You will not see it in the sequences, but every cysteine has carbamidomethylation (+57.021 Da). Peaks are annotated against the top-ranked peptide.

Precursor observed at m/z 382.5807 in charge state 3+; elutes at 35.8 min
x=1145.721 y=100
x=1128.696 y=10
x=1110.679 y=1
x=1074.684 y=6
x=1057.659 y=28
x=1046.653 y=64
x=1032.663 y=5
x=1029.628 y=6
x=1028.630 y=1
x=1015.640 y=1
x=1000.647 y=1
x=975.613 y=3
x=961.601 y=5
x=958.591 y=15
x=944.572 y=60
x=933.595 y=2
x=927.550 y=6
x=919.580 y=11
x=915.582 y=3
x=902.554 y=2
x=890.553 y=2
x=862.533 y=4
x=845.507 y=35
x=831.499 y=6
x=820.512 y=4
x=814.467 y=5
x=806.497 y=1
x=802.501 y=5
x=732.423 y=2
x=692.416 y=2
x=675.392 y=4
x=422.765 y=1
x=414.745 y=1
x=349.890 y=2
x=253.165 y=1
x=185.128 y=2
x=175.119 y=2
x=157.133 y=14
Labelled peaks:
m/z 157.133: a2
m/z 185.128: b2
m/z 675.392: y5-17
m/z 692.416: y5
m/z 944.572: y7-17
m/z 961.601: y7
m/z 1057.659: y8-17
m/z 1074.684: y8
m/z 1145.721: prec
Putative peptide: AILRYVRRV
Conf.: 98%
Not ruled out: n/a
Chemical formula: C52H92N18O11 | Monoisotopic mass: 1144.7193 Da | Error: +0.8 ppm | Bonds covered: 3 of 8 | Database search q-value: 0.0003 | Source protein: Large proline-rich protein BAG6 (BAG6, P46379) | Residues: 935-943 | Measured neutral mass: 1144.720 Da | Order taken from the database: L3-R4, Y5-V9

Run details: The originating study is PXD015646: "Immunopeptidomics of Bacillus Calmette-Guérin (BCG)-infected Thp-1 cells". Recorded for this sample: organism: Homo sapiens infected with Mycobacterium bovis BCG; strain: THP-1; material: macrophage-like cells (PMA-differentiated); treatment: infection with BCG-GFP; extract: HLA class I-bound peptides (W6/32 immunoprecipitation); fraction: pooled odd HPLC fractions. No protease was added before measurement. The spectra were recorded on Orbitrap Fusion Lumos.